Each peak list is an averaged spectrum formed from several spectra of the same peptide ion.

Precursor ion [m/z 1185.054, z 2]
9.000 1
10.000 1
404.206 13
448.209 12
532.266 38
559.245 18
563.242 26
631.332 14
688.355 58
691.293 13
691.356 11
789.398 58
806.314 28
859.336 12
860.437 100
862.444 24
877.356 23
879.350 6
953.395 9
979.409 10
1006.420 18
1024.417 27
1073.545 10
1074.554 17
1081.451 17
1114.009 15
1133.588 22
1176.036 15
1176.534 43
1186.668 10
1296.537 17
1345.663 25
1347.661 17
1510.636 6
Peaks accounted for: 404.206 -> y4; 532.266 -> y5 +Q; 631.332 -> y6 +V; 688.355 -> y7 +G; 789.398 -> y8 +T; 860.437 -> y9 +A; 1073.545 -> y11 +NV; 1345.663 -> y14 +GSQ; 1114.009 -> y22++; 448.209 -> b5; 563.242 -> b6 +D; 691.293 -> b7 +Q; 806.314 -> b8 +D; 877.356 -> b9 +A; 1024.417 -> b10 +F; 1081.451 -> b11 +G; 1296.537 -> b13 +SQ; 859.336 -> b9-H2O; 1006.420 -> b10-H2O; 1176.036 -> parent-H2O++; 1176.534 -> parent-NH3++
Best candidate: AATFGDQDAFGSQNVATGVQDAAK
Confidence: high, 99%
Formula: C100H153N29O38; Monoisotopic mass: 2368.0931 Da; Share of listed intensity explained: 79%; Cleavages seen: 15 of 23

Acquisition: This one is from Zea mays. MS2 fragmentation method: CID.